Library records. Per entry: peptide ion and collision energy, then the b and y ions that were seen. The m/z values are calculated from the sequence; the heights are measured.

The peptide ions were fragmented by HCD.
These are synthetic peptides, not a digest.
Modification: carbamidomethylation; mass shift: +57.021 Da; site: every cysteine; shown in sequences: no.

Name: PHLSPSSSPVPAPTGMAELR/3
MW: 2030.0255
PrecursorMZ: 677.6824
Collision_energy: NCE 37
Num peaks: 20
175.119 34 y1
235.119 35 b2
266.648 5 b5²⁺
288.203 23 y2
348.203 9 b3
435.235 21 b4
437.726 43 y8²⁺
473.245 7 y9²⁺
488.283 8 y4
619.320 12 b6
619.323 12 y5
676.345 43 y6
678.351 41 b14²⁺
706.352 6 b7
777.392 39 y7
793.384 42 b8
874.445 86 y8
945.482 20 y9
989.505 21 b10
1042.535 100 y10

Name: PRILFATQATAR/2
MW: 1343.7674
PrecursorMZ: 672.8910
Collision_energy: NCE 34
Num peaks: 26
175.119 100 y1
246.156 10 y2
254.161 84 b2
347.204 5 y3
349.721 4 b6²⁺
367.245 11 b3
400.245 5 b7²⁺
418.241 9 y4
464.274 14 b8²⁺
480.329 16 b4
499.793 9 b9²⁺
546.299 8 y5
550.317 4 b10²⁺
624.365 24 y11²⁺
627.398 14 b5
647.347 26 y6
698.435 19 b6
718.384 50 y7
799.482 15 b7
865.453 64 y8
927.541 19 b8
978.537 71 y9
998.578 16 b9
1091.621 90 y10
1099.626 12 b10
1170.663 17 b11

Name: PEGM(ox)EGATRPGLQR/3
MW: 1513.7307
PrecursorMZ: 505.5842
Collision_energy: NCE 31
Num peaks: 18
175.119 6 y1
227.103 27 b2
284.124 5 b3
285.672 1 y5²⁺
363.722 1 y6²⁺
414.246 2 y7²⁺
431.159 2 b4
449.764 1 y8²⁺
473.208 4 b9²⁺
478.275 21 y9²⁺
542.797 15 y10²⁺
560.202 2 b5
570.336 9 y5
606.788 12 b12²⁺
616.314 7 y11²⁺
644.825 100 y12²⁺
670.817 2 b13²⁺
709.346 80 y13²⁺